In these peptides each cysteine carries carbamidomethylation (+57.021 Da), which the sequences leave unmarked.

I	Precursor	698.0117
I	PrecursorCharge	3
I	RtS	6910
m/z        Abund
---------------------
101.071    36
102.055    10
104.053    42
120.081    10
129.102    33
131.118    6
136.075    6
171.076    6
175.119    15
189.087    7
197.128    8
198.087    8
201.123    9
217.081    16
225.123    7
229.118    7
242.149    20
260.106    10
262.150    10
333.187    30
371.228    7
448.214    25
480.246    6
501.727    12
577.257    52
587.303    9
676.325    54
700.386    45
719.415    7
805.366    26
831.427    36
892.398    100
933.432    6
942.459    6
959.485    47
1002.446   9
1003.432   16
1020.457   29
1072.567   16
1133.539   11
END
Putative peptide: KLETDLMQLQSEVEDASR
Match probability: 99%
Theoretical neutral mass: 2091.0154 Da
Error: -1.0 ppm
From protein: Myosin-3 (MYH3, P11055)
Protein's organism: Homo sapiens
Precursor neutral mass: 2091.013 Da
Fragment annotation:
ion	m/z
Q immonium	101.07
E immonium	102.06
M immonium	104.05
y1	175.12
internal-TD-CO	189.09
internal-DL-CO	201.12
internal-TD	217.08
internal-DL	229.12
internal-QL	242.15
internal-MQ	260.11
y2	262.15
y3	333.19
b3	371.23
y4	448.21
b8 2+	480.25
y9-H2O 2+	501.73
y5	577.26
b5	587.30
y6	676.33
b6	700.39
y7	805.37
b7	831.43
y8	892.40
b8-NH3	942.46
b8	959.49
y9-H2O	1002.45
y9-NH3	1003.43
y9	1020.46
b9	1072.57
y10	1133.54

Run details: The sample was taken from Homo sapiens. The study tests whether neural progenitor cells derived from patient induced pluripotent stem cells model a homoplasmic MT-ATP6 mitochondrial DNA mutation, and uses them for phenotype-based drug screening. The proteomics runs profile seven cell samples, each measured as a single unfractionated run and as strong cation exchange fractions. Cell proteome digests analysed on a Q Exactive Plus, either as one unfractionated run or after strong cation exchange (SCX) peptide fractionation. Enzymatic digestion was performed using trypsin. Precursors were fragmented using HCD.